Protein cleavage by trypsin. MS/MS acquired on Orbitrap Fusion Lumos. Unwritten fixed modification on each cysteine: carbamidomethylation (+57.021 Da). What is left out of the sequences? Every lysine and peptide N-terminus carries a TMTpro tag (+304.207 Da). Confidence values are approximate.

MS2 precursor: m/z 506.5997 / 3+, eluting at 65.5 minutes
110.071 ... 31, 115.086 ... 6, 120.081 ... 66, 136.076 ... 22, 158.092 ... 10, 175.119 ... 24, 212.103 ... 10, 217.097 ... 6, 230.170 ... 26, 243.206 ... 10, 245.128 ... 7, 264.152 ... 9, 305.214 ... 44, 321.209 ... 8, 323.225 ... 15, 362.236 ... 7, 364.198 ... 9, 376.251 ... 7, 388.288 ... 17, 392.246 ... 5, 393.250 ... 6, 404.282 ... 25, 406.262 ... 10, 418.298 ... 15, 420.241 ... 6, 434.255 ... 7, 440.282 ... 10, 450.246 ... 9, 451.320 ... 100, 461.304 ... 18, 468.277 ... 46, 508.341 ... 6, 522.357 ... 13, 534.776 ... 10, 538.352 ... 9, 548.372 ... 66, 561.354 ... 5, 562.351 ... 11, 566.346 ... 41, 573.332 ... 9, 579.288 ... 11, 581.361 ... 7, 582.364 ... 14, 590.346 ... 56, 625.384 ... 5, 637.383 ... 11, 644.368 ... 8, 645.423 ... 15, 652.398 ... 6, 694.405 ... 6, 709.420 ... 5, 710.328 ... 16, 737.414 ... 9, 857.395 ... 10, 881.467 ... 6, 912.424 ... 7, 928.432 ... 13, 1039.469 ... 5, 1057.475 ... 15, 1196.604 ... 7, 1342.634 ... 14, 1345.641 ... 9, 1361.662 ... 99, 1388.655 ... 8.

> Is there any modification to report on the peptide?
None to report.

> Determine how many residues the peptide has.
Length: 9 residues.

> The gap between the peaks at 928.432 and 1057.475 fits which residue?
The gap is 129.043, which matches glutamate (E), residue mass 129.043.

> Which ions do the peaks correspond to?
175.12 = y1+ | 450.25 = y3+ | 579.29 = y4+ | 710.33 = y5+ | 857.40 = y6+ | 928.43 = y7+ | 1057.48 = y8+ | 534.78 = b6++ | 1196.60 = b7+ | 158.09 = y1-NH3+ | 1039.47 = y8-H2O+ | 573.33 = b2-NH3+ | 644.37 = b3-NH3+ | 120.08 = imm. F | 305.21 = tag ion

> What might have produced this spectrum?
1) REAFMEQFR | very high, 99%

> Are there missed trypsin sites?
The number of missed sites is 1: after R1.